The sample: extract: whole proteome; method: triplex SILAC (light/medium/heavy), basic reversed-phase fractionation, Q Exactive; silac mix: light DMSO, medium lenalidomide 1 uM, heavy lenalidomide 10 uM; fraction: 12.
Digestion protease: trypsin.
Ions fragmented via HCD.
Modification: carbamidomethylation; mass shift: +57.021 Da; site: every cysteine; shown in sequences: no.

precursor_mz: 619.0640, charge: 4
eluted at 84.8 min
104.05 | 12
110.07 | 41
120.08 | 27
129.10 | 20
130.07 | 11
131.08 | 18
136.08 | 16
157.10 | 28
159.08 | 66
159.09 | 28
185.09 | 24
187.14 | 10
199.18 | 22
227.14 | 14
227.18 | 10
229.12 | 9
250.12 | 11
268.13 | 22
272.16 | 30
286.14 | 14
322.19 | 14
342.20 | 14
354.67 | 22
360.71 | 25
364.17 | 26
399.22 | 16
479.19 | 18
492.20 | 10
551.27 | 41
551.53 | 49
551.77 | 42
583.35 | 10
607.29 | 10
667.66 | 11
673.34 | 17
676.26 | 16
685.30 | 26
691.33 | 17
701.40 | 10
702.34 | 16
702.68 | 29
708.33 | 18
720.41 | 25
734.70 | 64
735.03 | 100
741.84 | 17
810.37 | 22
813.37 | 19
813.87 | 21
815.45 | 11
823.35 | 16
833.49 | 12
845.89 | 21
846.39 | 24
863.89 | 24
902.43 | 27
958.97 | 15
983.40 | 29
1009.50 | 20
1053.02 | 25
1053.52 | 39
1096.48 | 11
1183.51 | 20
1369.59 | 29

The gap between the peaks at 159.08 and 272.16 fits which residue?
Delta = 113.08; match: leucine or isoleucine (L/I) (residue mass 113.08).

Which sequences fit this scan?
TGLPSTLLAHIWSLCDTKDCGK
Confidence in the match: 0.99
Could also be: nothing close

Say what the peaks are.
mz,ion
110.07,immonium H
129.10,y1-18
131.08,a2
157.10,int PS-28
159.08,b2
159.09,immonium W
185.09,int PS
199.18,int LL-28
227.18,int LL
268.13,int PST-18
272.16,b3
286.14,int PST
322.19,int LAH
354.67,y6^2
364.17,y3
399.22,int LPST
479.19,y4
492.20,y8^2
551.27,y19^4
551.53,y19^4 isotope
551.77,y19^4 2nd isotope
607.29,y5
673.34,y17^3
685.30,y11^2
702.34,y18^3
702.68,y18^3 isotope
708.33,y6
734.70,y19^3
735.03,y19^3 isotope
741.84,y12^2
810.37,y13^2
823.35,y7
845.89,y14^2
846.39,y14^2 isotope
902.43,y15^2
958.97,y16^2
983.40,y8
1009.50,y17^2
1053.02,y18^2
1053.52,y18^2 isotope
1096.48,y9
1183.51,y10
1369.59,y11